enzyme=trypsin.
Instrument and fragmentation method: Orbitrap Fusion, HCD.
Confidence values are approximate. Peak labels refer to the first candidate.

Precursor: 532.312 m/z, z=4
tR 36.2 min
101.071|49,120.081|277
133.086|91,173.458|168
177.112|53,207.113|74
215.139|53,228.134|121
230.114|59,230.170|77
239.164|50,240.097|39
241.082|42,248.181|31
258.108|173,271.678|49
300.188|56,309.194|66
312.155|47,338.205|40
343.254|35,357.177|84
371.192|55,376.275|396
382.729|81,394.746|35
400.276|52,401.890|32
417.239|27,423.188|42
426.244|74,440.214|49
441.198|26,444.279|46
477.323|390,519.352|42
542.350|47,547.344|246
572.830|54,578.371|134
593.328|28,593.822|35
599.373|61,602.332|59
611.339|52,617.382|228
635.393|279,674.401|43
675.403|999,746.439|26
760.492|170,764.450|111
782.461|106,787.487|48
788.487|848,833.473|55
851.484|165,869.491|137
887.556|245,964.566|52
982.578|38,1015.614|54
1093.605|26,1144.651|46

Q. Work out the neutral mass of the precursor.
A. 2125.219 Da, i.e. (m/z − 1.00728) × 4.

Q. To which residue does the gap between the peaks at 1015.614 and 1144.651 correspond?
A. Gap 129.037: glutamate (E), residue mass 129.043.

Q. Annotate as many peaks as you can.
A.
376.275,y1
477.323,y2
239.164,y2(2+)
578.371,y3
635.393,y4
782.461,y5
869.491,y6
982.578,y7
343.254,b1
400.276,b2
547.344,b3
675.403,b5
788.487,b6
887.556,b7
1015.614,b8
1144.651,b9
617.382,y4-H2O
309.194,y4-H2O(2+)
764.450,y5-H2O
382.729,y5-H2O(2+)
851.484,y6-H2O
426.244,y6-H2O(2+)
964.566,y7-H2O
1093.605,y8-H2O
611.339,y9-H2O(2+)
519.352,a3
760.492,a6
228.134,int(VQ)
230.114,int(QE-CO)
240.097,int(QE-H2O)
258.108,int(QE)
357.177,int(VQE)
371.192,int(QEI)
101.071,immonium Q
120.081,immonium F
230.170,cleaved tag

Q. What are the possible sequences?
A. (tmt)-LGFAGLVQEISFGTTK(tmt) - 99%

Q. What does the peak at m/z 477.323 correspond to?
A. m/z: 477.323 | Ion: y2 | Description: the last 2 residues (TK), charge 1+

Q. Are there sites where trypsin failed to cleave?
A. None.

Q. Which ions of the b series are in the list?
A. b1, b2, b3, b5, b6, b7, b8 and b9.